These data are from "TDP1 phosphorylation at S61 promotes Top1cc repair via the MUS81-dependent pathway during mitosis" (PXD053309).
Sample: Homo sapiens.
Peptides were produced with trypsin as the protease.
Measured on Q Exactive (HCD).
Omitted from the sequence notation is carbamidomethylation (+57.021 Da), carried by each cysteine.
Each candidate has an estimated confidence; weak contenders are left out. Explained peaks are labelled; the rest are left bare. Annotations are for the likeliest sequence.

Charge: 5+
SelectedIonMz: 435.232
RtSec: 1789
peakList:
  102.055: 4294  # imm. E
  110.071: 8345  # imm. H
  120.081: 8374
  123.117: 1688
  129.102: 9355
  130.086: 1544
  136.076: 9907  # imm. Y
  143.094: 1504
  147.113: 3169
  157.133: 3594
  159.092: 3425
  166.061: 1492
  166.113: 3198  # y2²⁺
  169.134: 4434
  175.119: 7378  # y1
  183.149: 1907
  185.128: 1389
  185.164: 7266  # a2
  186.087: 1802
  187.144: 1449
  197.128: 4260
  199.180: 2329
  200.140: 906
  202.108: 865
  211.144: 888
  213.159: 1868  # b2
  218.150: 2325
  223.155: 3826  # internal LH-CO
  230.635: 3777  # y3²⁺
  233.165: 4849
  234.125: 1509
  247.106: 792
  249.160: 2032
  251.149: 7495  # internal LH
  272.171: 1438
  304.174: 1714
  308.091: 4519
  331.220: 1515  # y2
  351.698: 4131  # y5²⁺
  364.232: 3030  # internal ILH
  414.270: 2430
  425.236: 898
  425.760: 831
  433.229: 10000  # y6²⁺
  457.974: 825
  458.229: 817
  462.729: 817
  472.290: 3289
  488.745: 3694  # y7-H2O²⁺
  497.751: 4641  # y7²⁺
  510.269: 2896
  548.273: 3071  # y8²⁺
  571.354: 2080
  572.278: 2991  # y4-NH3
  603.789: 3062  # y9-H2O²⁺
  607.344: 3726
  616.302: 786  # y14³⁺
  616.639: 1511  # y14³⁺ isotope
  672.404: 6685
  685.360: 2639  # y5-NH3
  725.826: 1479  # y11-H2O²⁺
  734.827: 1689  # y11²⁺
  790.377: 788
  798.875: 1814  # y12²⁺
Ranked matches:
- VILHLKEDQ(+0.98)TEYLEERR 0.95
Modified residues: deamidation on Q9
Elemental formula: C95H154N26O32
Observed mass: 2171.124 Da
Order not shown by the fragments: V1-I2, H4-L5, E7-Q9, L13-E14